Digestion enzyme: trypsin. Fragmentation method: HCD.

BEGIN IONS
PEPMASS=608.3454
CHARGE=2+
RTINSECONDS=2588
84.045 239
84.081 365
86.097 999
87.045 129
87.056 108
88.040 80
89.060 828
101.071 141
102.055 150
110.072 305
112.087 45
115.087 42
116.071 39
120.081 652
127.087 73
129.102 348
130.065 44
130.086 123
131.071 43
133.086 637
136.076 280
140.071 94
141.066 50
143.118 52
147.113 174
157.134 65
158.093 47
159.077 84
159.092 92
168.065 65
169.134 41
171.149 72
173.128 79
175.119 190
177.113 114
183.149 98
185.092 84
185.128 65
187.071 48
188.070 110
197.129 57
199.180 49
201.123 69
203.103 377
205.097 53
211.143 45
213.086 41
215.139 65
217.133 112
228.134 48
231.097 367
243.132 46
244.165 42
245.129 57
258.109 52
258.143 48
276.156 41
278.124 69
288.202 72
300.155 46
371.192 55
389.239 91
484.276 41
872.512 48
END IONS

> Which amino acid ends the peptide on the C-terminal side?
K (lysine).

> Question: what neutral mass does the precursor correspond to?
1214.676 Da, i.e. (m/z − 1.00728) × 2.

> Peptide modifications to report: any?
Negative.

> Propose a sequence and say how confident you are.
TELAEGLILEK
Probability correct: 0.99
Runners-up: none close

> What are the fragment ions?
84.045 E-H2O immonium
84.081 K-NH3 immonium
86.097 L/I immonium
102.055 E immonium
129.102 y1-H2O+
130.086 y1-NH3+
147.113 y1+
203.103 a2+
213.086 b2-H2O+
231.097 b2+
258.109 int. AEG
258.143 y2-H2O+
276.156 y2+
300.155 int. EGL
371.192 int. LAEG
389.239 y3+
872.512 y8+